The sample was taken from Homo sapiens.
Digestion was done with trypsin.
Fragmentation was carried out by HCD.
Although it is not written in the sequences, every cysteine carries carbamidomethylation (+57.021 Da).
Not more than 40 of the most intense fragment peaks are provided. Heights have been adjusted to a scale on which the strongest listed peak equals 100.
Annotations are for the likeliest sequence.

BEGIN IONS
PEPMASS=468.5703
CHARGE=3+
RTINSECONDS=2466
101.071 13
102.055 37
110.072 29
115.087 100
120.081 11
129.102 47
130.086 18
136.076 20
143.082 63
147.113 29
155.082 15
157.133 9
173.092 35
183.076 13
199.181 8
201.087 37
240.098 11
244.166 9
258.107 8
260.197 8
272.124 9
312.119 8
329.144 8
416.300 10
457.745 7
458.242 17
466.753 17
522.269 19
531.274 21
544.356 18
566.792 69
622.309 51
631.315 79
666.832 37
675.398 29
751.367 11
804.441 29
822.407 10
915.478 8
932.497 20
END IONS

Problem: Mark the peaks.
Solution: 147.113 is y1 | 260.197 is y2 | 416.300 is y3 | 544.356 is y4 | 675.398 is y5 | 804.441 is y6 | 932.497 is y7 | 466.753 is y7++ | 531.274 is y8++ | 566.792 is y9++ | 631.315 is y10++ | 666.832 is y11++ | 143.082 is b2 | 272.124 is b3 | 129.102 is y1-H2O | 130.086 is y1-NH3 | 915.478 is y7-NH3 | 457.745 is y7-H2O++ | 458.242 is y7-NH3++ | 522.269 is y8-H2O++ | 622.309 is y10-H2O++ | 115.087 is a2 | 173.092 is int. AE-CO | 183.076 is int. AE-H2O | 201.087 is int. AE | 240.098 is int. EQ-H2O | 258.107 is int. EQ | 329.144 is int. AEQ | 101.071 is immonium Q | 102.055 is immonium E

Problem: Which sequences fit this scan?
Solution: AAEAEQEMQRIK (very strong)

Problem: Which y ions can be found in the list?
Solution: y1, y2, y3, y4, y5, y6, y7, y8, y9, y10 and y11.